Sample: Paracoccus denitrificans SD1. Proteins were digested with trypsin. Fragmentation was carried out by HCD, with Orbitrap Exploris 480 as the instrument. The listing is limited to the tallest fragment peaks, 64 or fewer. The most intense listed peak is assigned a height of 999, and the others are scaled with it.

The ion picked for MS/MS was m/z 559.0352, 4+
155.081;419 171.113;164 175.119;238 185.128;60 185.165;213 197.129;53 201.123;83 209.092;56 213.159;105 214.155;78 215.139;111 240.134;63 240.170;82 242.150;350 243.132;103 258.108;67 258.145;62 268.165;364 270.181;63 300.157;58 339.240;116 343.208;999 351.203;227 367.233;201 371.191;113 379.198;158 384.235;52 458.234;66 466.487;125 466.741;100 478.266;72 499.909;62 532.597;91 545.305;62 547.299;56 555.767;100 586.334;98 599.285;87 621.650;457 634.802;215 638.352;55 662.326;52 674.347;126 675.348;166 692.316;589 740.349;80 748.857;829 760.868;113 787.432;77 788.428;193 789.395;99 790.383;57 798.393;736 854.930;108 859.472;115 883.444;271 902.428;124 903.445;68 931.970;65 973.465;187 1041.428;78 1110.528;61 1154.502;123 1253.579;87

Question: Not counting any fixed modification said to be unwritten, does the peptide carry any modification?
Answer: No modification to report.

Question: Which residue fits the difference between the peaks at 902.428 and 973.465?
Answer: Between the peaks lies a gap of 71.037, matching alanine (A), for which the residue mass is 71.037.

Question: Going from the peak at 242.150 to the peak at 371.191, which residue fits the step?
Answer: The gap comes to 129.041. The residue that fits is glutamate (E), residue mass 129.043.

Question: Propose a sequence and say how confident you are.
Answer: AGIEPGIVIDASHANSDKDPAR
Chance of being right: 0.99

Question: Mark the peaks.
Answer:
155.081 int. PG
171.113 int. GI
175.119 y1
185.165 int. IV-CO
213.159 int. IV
214.155 a3
215.139 int. IE-CO
242.150 b3
243.132 int. IE
268.165 int. PGI
270.181 int. GIV
300.157 int. GIE
343.208 y3
367.233 int. PGIV
371.191 b4
458.234 y4
532.597 y15³⁺
555.767 y10²⁺
586.334 y5
599.285 y11²⁺
621.650 y18³⁺
634.802 y12²⁺
638.352 b7
692.316 y13²⁺
740.349 y14-NH3²⁺
748.857 y14²⁺
798.393 y15²⁺
854.930 y16²⁺
883.444 y17²⁺
902.428 y8
931.970 y18²⁺
973.465 y9
1110.528 y10

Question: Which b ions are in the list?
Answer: b3, b4 and b7.

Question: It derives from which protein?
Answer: Phospho-2-dehydro-3-deoxyheptonate aldolase (Pden_4791, A1BBF8), residues 270 to 291.

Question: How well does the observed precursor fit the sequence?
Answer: A theoretical m/z of 559.0356 puts the error at -0.8 ppm.